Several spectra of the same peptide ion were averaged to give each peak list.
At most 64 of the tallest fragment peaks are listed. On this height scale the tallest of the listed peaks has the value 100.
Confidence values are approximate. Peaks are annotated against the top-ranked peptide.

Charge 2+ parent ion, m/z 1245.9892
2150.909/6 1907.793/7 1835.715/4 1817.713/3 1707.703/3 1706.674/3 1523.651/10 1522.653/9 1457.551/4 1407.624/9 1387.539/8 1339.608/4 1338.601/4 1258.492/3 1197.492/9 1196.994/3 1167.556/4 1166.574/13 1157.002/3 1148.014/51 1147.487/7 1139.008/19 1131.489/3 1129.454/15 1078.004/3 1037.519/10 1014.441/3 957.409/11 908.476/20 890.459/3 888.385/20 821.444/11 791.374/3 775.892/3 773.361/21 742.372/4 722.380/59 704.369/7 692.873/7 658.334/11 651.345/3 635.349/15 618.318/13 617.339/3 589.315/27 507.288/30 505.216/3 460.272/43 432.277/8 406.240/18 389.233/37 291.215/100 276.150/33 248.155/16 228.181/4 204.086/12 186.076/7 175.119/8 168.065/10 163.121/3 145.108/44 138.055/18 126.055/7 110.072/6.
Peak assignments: 291.215 y1 +K(itraq4); 406.240 y2 +D; 507.288 y3 +T; 635.349 y4 +Q; 722.380 y5 +S; 821.444 y6 +V; 908.476 y7 +S; 1037.519 y8 +E; 1166.574 y9 +E; 1338.601 y11 +GD; 276.150 b1 +(itraq4)-M; 389.233 b2 +L; 460.272 b3 +A; 589.315 b4 +E; 617.339 y4-H2O; 618.318 y4-NH3; 704.369 y5-H2O; 890.459 y7-H2O; 1407.624 y12-H3PO4; 1522.653 y13-H3PO4; 658.334 b5-H3PO4; 773.361 b6-H3PO4; 888.385 b7-H3PO4; 248.155 a1; 432.277 a3; 1196.994 precursor-H3PO4 2+; 145.108 tag ion; 1339.608 y11 isotope; 1523.651 y13-H3PO4 isotope
Interpretation: (itraq4)-MLAES(ph)DDS(ph)GDEESVSQTDK(itraq4)
Reliability: 99%
Mods: an iTRAQ 4-plex tag on the N-terminus, phosphorylation on S5, phosphorylation on S8 and an iTRAQ 4-plex tag on K19
Elemental formula: C87[13C]6H153N23[15N]2O48P2S
Explained intensity: 69%
Species: Mus musculus
Stretches of unproven order: S5-S8, G9-D10

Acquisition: The specimen is from Mus musculus. Fragmentation used: HCD.